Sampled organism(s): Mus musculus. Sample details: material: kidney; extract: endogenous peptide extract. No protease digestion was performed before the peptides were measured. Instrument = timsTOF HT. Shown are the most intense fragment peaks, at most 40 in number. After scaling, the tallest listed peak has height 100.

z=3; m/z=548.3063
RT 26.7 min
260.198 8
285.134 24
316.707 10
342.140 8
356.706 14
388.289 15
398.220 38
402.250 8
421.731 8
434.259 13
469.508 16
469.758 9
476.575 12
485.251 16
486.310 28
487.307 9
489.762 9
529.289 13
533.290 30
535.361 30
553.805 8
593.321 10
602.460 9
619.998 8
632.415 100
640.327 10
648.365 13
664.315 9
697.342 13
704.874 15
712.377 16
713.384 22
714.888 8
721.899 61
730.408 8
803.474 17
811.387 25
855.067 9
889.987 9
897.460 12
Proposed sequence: TVFHINQGNPFKLK 0.99
Precursor mass error: -1.2 ppm; Intensity explained: 59%; Bonds covered: 10 of 13; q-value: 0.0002; From protein: Glycine N-acyltransferase-like protein Keg1 (Keg1, Q9DCY0); Residues: 30-43; Protein's organism: Mus musculus; Order taken from the database: T1-V2, I5-N6, L13-K14
Peaks accounted for: 260.198 y2 | 285.134 int. FH | 316.707 y5(2+) | 388.289 y3 | 398.220 int. FHI | 485.251 b4 | 486.310 int. PFKL | 535.361 y4 | 632.415 y5 | 648.365 y11(2+) | 712.377 b6 | 713.384 y12-NH3(2+) | 721.899 y12(2+) | 803.474 y7 | 897.460 b8